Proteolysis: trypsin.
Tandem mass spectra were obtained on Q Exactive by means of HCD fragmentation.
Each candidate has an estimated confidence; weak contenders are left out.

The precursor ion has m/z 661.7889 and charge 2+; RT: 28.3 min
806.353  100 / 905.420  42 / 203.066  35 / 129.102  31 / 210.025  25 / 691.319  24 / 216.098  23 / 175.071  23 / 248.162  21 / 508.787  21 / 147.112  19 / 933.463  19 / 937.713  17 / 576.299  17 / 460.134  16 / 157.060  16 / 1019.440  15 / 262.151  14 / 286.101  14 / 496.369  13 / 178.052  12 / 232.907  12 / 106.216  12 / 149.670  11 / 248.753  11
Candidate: SDTNVDDNDVTK (very strong)
Modifications: none | Molecular formula: C51H83N15O26 | Precursor error: -0.1 ppm | Cleavages seen: 7 of 11 | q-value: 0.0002 | Neutral mass: 1321.563 Da | Stretches of unproven order: S1-D2, T3-N4, N8-V10
Ion assignments:
129.10 y1-H2O
147.11 y1
175.07 a2
203.07 b2
216.10 internal TN
248.16 y2
286.10 b3-H2O
460.13 internal DDND
576.30 y5
691.32 y6
806.35 y7
905.42 y8